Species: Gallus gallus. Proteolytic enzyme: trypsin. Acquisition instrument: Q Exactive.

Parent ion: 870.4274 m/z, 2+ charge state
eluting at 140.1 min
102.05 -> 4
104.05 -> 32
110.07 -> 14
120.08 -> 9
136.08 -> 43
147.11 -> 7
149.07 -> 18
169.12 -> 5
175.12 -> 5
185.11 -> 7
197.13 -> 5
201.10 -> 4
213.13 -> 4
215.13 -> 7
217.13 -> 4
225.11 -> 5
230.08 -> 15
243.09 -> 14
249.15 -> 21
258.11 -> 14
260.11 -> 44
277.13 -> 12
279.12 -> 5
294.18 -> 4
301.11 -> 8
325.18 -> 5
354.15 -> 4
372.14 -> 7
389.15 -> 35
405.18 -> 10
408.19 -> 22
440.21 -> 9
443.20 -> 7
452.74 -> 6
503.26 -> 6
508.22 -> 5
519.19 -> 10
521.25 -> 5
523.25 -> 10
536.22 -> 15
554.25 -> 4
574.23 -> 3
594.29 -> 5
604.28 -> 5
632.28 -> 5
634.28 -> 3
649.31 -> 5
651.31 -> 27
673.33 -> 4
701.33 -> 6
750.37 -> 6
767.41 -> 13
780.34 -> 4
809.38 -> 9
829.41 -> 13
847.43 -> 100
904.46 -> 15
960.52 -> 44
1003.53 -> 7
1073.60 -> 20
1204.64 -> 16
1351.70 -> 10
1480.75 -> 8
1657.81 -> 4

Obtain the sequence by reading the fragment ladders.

The precursor is at m/z 870.4274, its charge is 2+, and its neutral mass is 1738.840 Da.

The y ladder begins at 19.018 (water plus a proton) and is read from the C-terminus:
y1 147.11: +128.09 = K
y2 294.18: +147.07 = F
y4 523.25: +229.07 = tentatively D + N, order unknown
y5 594.29: +71.04 = A
y6 651.31: +57.02 = G
y7 750.37: +99.06 = V
y8 847.43: +97.06 = P
y9 960.52: +113.09 = L/I
y10 1073.60: +113.08 = L/I
y11 1204.64: +131.04 = M
y12 1351.70: +147.06 = F
y13 1480.75: +129.05 = E
Gap from the last y ion to MH+: 259.10 = tentatively M + Q, order unknown

The b ladder begins at 1.007 (a proton) and is read from the N-terminus:
b2 260.11: +259.10 = tentatively M + Q, order unknown
b3 389.15: +129.04 = E
b4 536.22: +147.07 = F
b6 780.34: +244.12 = tentatively F + P, or L/I + M, order unknown

Sequence with mass gaps: [259.10 Da]EFMLLPVGA[229.07 Da]FK. Mass does not tell L from I, so L stands for either.

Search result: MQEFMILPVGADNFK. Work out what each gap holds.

259.10 = MQ (calculated 259.099)
229.07 = DN (calculated 229.070)
Calculated mass 1738.842 Da; observed 1738.840 Da.

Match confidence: secure, 99%
Fragment annotation: 147.11 [y1+], 294.18 [y2+], 523.25 [y4+], 594.29 [y5+], 651.31 [y6+], 750.37 [y7+], 847.43 [y8+], 960.52 [y9+], 1073.60 [y10+], 1204.64 [y11+], 1351.70 [y12+], 1480.75 [y13+], 260.11 [b2+], 389.15 [b3+], 536.22 [b4+], 780.34 [b6+], 634.28 [y6-NH3+], 829.41 [y8-H2O+], 519.19 [b4-NH3+], 508.22 [a4+], 197.13 [internal-PV], 279.12 [internal-FM], 301.11 [internal-ADN], 405.18 [internal-QEF], 440.21 [internal-PVGAD], 554.25 [internal-PVGADN], 102.05 [E immonium], 104.05 [M immonium], 120.08 [F immonium]